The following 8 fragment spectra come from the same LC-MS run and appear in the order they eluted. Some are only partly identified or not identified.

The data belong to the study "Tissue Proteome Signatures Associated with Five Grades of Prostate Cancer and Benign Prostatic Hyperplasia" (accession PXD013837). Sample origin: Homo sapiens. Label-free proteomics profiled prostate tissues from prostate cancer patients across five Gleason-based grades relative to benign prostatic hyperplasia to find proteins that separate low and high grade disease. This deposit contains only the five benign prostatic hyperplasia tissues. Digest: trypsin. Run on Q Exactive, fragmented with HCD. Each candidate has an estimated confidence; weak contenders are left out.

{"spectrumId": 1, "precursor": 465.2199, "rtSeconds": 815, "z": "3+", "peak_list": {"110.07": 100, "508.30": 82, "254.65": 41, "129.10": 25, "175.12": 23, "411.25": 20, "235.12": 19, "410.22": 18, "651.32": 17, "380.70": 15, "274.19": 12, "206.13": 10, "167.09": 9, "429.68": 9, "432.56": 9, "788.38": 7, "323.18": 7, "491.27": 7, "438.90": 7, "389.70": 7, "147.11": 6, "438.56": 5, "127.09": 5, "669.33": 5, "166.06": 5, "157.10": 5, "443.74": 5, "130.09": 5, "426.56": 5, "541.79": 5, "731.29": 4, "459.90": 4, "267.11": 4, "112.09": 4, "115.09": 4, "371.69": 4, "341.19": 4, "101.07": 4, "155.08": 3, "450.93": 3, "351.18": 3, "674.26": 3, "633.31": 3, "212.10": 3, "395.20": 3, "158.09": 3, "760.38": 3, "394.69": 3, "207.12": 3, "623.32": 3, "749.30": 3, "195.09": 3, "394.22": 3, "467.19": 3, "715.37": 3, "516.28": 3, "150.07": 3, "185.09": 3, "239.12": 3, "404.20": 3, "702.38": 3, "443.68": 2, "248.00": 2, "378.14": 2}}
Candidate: SPRS[Phospho]PSGHPHVR (confidence 0.98)
Modified residues: phosphorylation on S4
Intensity explained: 72%
Protein match: Palladin (PALLD, Q8WX93)
Species: Homo sapiens
Assignments: immonium H = 110.07, y4 = 508.30, y4(2+) = 254.65, y1 = 175.12, y3 = 411.25, internal HP = 235.12, b4-98 = 410.22, b7-98 = 651.32, y2 = 274.19, y3(2+) = 206.13, internal GH-28 = 167.09, prec-98(3+) = 432.56, b8-98 = 788.38, y5(2+) = 323.18, y4-17 = 491.27, a2 = 157.10, y8(2+) = 443.74, b7-18 = 731.29, immonium R-17 = 112.09, b3 = 341.19, b6-18 = 674.26, y1-17 = 158.09, b8-98(2+) = 394.69, internal HP-28 = 207.12, b7 = 749.30, internal GH = 195.09, y3-17 = 394.22, b2 = 185.09, y6 = 702.38, b8(2+) = 443.68

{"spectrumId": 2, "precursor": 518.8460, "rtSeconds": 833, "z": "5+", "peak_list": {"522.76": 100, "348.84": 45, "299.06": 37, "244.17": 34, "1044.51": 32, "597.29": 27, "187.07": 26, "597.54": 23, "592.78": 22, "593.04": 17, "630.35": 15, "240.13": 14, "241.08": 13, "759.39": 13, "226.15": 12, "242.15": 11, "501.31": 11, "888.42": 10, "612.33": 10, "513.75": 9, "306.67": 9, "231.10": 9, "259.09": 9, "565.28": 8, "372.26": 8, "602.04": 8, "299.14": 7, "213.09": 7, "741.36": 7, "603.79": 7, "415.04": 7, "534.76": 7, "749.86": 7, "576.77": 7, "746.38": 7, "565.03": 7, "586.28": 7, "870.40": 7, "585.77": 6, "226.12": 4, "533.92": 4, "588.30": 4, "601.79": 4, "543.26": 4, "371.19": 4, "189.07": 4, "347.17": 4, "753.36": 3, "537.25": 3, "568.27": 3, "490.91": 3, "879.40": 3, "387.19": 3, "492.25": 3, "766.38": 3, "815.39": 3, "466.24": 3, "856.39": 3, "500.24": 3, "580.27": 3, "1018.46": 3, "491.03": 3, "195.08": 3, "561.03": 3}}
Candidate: unassigned

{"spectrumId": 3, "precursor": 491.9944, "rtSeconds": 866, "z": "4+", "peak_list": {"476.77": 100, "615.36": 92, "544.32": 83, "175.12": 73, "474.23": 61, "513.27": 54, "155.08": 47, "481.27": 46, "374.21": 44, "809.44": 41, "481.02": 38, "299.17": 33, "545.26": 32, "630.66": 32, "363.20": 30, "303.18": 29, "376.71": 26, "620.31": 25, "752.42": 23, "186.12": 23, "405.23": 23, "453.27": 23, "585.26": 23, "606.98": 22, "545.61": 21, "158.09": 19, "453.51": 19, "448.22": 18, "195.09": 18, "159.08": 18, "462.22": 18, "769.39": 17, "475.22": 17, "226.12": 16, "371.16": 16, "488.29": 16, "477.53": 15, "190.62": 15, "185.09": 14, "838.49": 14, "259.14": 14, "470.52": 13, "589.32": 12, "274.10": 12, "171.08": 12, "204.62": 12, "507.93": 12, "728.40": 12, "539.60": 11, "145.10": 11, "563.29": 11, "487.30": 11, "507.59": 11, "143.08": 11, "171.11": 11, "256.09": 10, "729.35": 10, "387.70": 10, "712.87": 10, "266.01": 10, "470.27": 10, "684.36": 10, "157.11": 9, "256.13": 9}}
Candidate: no reliable match

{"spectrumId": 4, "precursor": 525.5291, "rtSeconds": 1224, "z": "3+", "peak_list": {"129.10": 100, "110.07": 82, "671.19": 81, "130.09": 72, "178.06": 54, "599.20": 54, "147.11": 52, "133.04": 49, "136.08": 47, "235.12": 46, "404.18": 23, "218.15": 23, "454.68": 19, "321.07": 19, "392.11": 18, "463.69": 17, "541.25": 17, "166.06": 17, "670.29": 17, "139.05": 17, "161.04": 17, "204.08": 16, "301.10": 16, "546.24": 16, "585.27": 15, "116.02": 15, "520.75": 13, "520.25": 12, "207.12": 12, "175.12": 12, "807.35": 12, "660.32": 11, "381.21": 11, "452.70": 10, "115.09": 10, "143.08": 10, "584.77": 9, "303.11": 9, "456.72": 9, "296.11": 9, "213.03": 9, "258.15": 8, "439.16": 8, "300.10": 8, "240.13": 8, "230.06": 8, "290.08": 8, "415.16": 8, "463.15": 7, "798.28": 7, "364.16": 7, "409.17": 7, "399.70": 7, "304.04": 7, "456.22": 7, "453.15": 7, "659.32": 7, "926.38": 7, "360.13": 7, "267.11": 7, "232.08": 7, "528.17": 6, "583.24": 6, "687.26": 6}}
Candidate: C[Carbamidomethyl]C[Carbamidomethyl]AAADPHEC[Carbamidomethyl]YAK + a sodium ion in place of a proton (+21.982 Da) (site open) (confidence 0.90)
Protein match: Albumin (ALB, P02768)
Species: Homo sapiens
Assignments: y1-18 = 129.10, immonium H = 110.07, b6 = 671.19, y1-17 = 130.09, y1 = 147.11, a1 = 133.04, immonium Y = 136.08, internal PH = 235.12, y6(2+) = 404.18, y2 = 218.15, b2 = 321.07, b3 = 392.11, y4 = 541.25, y5 = 670.29, internal C[Carbamidomethyl]A-28 = 204.08, internal PH-28 = 207.12, y6 = 807.35, y3 = 381.21, y7(2+) = 452.70, internal AA-28 = 115.09, internal AA = 143.08, internal C[Carbamidomethyl]AA = 303.11, internal EC[Carbamidomethyl] = 290.08, b4 = 463.15, internal PHE = 364.16, internal HE = 267.11, internal C[Carbamidomethyl]A = 232.08, y10-18(2+) = 583.24, internal PHEC[Carbamidomethyl]Y = 687.26

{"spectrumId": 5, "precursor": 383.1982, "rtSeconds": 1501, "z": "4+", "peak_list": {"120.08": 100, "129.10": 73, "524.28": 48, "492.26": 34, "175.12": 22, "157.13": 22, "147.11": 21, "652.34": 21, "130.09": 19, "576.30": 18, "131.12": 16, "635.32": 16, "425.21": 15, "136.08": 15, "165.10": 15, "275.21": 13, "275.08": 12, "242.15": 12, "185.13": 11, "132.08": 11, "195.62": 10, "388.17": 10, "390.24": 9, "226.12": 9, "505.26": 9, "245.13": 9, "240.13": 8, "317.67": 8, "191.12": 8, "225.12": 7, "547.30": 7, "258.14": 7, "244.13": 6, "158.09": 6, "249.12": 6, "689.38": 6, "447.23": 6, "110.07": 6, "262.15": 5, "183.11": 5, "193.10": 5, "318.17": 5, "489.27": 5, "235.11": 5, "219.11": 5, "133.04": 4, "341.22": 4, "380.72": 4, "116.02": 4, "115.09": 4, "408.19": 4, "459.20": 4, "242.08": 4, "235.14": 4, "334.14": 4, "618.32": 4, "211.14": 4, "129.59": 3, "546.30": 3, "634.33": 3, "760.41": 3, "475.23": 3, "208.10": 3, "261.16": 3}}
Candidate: IPERGQC[Carbamidomethyl]IIN[Deamidated]SNK (confidence 0.80); or IPERGQC[Carbamidomethyl]IINSN[Deamidated]K (confidence 0.15)
Protein match: Afamin (AFM, P43652)
Species: Homo sapiens
Assignments under the best match: y1-18 = 129.10, y1 = 147.11, y1-17 = 130.09, y5 = 576.30, b11(2+) = 635.32, y7(2+) = 425.21, b4-17(2+) = 240.13, y2-17 = 244.13, y6 = 689.38, immonium C(cam) = 133.04, b2 = 211.14, y2 = 261.16

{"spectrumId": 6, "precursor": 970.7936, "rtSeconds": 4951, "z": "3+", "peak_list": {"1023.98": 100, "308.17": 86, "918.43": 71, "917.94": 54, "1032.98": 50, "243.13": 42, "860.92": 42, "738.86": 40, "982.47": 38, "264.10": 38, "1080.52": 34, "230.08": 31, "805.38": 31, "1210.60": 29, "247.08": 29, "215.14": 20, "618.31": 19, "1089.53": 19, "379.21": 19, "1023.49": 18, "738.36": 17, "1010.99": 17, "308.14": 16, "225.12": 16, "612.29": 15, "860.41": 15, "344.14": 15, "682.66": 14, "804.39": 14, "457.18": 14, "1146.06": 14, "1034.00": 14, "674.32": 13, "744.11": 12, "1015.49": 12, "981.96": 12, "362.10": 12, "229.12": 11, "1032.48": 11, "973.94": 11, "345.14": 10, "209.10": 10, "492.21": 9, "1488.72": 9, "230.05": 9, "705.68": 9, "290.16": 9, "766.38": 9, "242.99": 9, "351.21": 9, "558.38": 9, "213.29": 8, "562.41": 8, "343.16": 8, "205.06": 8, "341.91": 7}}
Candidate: VAHAKEENLSMHQ[Deamidated]MLDQTLLELNNM (confidence 0.40); or VAHAKEEN[Deamidated]LSMHQMLDQTLLELNNM (confidence 0.30); or VAHAKEENLSMHQMLDQ[Deamidated]TLLELNNM (confidence 0.20)
Assignments under the best match: b18-18(2+) = 1023.98, b3 = 308.17, b16(2+) = 918.43, b18(2+) = 1032.98, internal LE = 243.13, b15(2+) = 860.92, b13(2+) = 738.86, b17(2+) = 982.47, y2 = 264.10, b19-18(2+) = 1080.52, b11 = 1210.60, y2-17 = 247.08, internal TL = 215.14, b19(2+) = 1089.53, b4 = 379.21, internal LE-18 = 225.12, b14(2+) = 804.39, b20(2+) = 1146.06, b12(2+) = 674.32, internal LD = 229.12, b17-17(2+) = 973.94, internal DQT = 345.14, internal AH = 209.10, b3-18 = 290.16, a4 = 351.21

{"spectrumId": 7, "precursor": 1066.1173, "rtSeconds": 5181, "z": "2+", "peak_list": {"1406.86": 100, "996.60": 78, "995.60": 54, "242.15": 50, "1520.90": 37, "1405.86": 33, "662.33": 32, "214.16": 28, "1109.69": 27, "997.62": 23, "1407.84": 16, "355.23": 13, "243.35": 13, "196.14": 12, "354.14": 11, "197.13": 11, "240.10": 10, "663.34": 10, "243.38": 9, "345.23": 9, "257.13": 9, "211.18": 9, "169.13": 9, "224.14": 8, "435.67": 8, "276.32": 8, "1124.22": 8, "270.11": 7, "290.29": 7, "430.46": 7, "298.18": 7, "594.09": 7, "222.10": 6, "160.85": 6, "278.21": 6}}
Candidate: QIIQQNPSLLPALLQQ[Deamidated]IGR (confidence 0.45); or QIIQQNPSLLPALLQ[Deamidated]QIGR (confidence 0.35)
Protein match: UV excision repair protein RAD23 homolog B (RAD23B, P54727)
Species: Homo sapiens
Assignments under the best match: y13 = 1406.86, y9 = 996.60, b2 = 242.15, y14 = 1520.90, a2 = 214.16, y10 = 1109.69, b3 = 355.23, y3 = 345.23, b2-18 = 224.14, internal PSL = 298.18

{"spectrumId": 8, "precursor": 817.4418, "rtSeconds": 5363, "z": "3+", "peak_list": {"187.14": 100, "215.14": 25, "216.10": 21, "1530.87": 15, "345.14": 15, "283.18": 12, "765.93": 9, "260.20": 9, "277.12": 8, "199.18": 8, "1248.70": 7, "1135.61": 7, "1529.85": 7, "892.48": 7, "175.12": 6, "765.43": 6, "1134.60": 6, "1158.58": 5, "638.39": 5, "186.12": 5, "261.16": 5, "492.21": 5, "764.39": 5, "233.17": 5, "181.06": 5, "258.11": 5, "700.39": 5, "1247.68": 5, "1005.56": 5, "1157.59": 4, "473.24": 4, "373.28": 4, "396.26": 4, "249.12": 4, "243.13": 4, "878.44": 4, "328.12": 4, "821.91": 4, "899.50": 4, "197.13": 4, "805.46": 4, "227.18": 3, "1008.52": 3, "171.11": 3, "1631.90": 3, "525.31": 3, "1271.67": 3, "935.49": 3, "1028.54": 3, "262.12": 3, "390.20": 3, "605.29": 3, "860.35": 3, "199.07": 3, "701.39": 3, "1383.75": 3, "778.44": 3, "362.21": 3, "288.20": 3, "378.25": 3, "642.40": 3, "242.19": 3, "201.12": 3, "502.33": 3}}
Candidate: TISQ[Deamidated]EFLTPGKLEINFEELLK (confidence 0.30); or TISQEFLTPGKLEINFEELLK via the M+1 peak (confidence 0.10)
Assignments under the best match: y3(2+) = 187.14, b2 = 215.14, internal PGK = 283.18, y13(2+) iso1 = 765.93, y2 = 260.20, internal EF = 277.12, internal LL-28 = 199.18, y9 iso1 = 1135.61, y13 = 1529.85, y7 = 892.48, y13(2+) = 765.43, y9 = 1134.60, internal PGKLEI = 638.39, internal GK = 186.12, internal FL = 261.16, internal FL-28 = 233.17, y10 = 1247.68, y8 = 1005.56, y3 = 373.28, internal PGKL = 396.26, internal EF-28 = 249.12, internal LE = 243.13, b2-18 = 197.13, internal LL = 227.18, internal PGKLE = 525.31, internal NF = 262.12, internal EFL = 390.20, y6 = 778.44, internal FLT = 362.21, y2-18 = 242.19, internal IS = 201.12, y4 = 502.33